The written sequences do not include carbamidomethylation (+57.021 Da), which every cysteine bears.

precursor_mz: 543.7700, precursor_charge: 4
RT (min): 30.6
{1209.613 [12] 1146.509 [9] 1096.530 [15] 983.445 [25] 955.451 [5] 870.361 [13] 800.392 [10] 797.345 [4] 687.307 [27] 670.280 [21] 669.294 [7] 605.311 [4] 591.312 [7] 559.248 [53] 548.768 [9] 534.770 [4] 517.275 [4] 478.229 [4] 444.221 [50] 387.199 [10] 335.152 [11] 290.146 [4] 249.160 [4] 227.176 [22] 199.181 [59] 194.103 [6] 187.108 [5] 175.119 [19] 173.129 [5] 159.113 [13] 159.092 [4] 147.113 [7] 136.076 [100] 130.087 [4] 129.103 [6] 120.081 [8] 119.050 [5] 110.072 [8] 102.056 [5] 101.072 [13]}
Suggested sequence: LISVDTEHSNIYLQN[Deamidated]GPDR - very strong, 99%
Mods: deamidation on N15; Mass error: +0.7 ppm; Observed mass: 2171.051 Da; Order not shown by the fragments: S3-N10
Peak identities: imm Y = 136.076; a2+ = 199.181; y5+ = 559.248; y4+ = 444.221; y6+ = 687.307; b2+ = 227.176; y6-NH3+ = 670.280; y1+ = 175.119; b10+ = 1096.530; imm Q = 101.072; int(SV-CO) = 159.113; b11+ = 1209.613; y6-H2O++ = 335.152; y3+ = 387.199; y7+ = 800.392; b10++ = 548.768; imm H = 110.072; y6-H2O+ = 669.294; y3++ = 194.103; imm E = 102.056; int(SV) = 187.108; b11++ = 605.311; int(SNIY) = 478.229; y2+ = 290.146

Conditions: Species of origin: Homo sapiens. Recorded for this sample: material: blood plasma. The proteins underwent trypsin digestion. Fragmented using HCD.